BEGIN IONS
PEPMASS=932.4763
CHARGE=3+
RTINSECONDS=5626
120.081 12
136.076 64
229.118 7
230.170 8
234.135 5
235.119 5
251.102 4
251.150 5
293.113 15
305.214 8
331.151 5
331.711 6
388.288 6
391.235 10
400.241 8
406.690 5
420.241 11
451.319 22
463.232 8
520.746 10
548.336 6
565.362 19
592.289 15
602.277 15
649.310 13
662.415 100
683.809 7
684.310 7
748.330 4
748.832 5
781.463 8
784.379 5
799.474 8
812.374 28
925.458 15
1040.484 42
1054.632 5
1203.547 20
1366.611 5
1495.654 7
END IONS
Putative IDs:
* (+304.21)-DGDGYIDYYEFVAALHPNK(+304.21) (0.99)
Elemental formula: C117[13C]14H189N25[15N]4O38
Monoisotopic mass: 2794.4099 Da
Error: -1.0 ppm
Intensity explained: 82%
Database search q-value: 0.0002
Residues the ladder does not order: G2-D3, F11-V12, A13-L15
Explained peaks: imm. F = 120.081, imm. Y = 136.076, ID internal = 229.118, HP internal = 235.119, LH internal = 251.150, YE internal = 293.113, intact tag = 305.214, y_3(2+) = 331.711, y_4(2+) = 400.241, b_1 = 420.241, y_1 = 451.319, y_2-NH3 = 548.336, y_2 = 565.362, b_3 = 592.289, b_4 = 649.310, y_3 = 662.415, y_4-H2O = 781.463, a_5 = 784.379, y_4 = 799.474, b_5 = 812.374, b_6 = 925.458, b_7 = 1040.484, y_7 = 1054.632, b_8 = 1203.547, b_9 = 1366.611, b_10 = 1495.654

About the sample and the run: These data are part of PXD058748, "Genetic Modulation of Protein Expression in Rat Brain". Organism(s): Rattus norvegicus. Recorded for this sample: material: whole brain. Digestion protease: trypsin. MS instrument: Orbitrap Fusion | fragmentation: HCD.